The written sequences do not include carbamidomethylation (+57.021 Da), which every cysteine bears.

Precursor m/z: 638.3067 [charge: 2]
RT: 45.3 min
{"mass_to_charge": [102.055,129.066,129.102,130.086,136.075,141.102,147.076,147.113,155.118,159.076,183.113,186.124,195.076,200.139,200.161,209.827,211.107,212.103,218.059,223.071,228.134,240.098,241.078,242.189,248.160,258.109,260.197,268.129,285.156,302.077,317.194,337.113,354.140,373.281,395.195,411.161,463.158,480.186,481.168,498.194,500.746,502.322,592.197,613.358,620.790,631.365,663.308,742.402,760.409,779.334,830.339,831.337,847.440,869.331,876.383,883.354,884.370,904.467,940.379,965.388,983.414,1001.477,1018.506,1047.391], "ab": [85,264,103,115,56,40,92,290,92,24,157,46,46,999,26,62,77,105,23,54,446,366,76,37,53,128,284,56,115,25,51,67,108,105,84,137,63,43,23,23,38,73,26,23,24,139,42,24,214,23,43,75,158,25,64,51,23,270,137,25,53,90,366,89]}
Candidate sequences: {"EQNGSEEEILK": 0.99}
Modifications: none | Molecular formula: C52H86N14O23 | Precursor error: -0.1 ppm | Observed mass: 1274.599 Da | Cleavage: one end was not made by the enzyme | Residues the ladder does not order: E1-Q2
Fragment ions:
147.113,y1
260.197,y2
373.281,y3
502.322,y4
631.365,y5
760.409,y6
847.440,y7
904.467,y8
1018.506,y9
258.109,b2
129.102,y1-H2O
130.086,y1-NH3
242.189,y2-H2O
613.358,y5-H2O
742.402,y6-H2O
1001.477,y9-NH3
500.746,y9-H2O++
240.098,b2-H2O
354.140,b3-H2O
411.161,b4-H2O
498.194,b5-H2O
102.055,a1

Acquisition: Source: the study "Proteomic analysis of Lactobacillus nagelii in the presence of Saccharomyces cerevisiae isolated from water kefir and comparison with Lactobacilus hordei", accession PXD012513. Recorded for this sample: organism: Liquorilactobacillus hordei; strain: TMW 1.1822; material: whole culture cells; treatment: none (single culture); time: 10 hour; medium: water kefir medium. Proteolytic enzyme: trypsin. MS instrument: Q Exactive HF | fragmentation: HCD.